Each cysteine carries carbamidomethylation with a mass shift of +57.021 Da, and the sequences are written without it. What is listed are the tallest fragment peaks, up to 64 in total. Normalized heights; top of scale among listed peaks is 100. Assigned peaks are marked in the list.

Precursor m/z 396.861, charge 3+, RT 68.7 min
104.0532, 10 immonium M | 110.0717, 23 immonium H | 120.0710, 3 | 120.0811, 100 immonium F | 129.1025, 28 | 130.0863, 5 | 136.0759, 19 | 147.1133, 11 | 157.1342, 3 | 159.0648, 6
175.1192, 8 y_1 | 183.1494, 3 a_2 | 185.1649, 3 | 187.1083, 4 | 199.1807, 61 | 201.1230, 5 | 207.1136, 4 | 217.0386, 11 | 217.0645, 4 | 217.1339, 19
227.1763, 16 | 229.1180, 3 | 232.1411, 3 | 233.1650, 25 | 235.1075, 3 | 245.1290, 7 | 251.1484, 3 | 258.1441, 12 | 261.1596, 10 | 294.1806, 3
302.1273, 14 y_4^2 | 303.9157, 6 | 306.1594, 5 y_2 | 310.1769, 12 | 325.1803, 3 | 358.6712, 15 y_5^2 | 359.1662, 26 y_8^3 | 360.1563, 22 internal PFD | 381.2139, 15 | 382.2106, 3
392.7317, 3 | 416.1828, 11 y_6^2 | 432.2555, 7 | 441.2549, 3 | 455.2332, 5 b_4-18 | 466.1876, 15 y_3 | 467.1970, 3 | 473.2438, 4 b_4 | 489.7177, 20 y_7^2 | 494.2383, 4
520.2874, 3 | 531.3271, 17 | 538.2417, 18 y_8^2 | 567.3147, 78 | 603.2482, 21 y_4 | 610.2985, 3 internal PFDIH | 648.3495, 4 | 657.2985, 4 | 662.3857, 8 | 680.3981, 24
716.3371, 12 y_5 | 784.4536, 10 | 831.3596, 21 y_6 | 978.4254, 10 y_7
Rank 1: IPFDIHCMR
Estimated confidence: 99%
Lower-ranked matches: none
Modified residues: only the fixed ones | Calculated monoisotopic mass: 1187.5580 Da | Matched intensity: 43% | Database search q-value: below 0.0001 | Protein's organism: Mus musculus | Order not shown by the fragments: none

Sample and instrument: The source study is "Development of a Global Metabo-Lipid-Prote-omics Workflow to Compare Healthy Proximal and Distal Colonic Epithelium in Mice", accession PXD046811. The material is from Mus musculus. Sample conditions: genotype: wild type; health: healthy. Enzyme used for proteolysis: trypsin. The peptide ions were fragmented by HCD; the mass spectrometer was Q Exactive HF-X.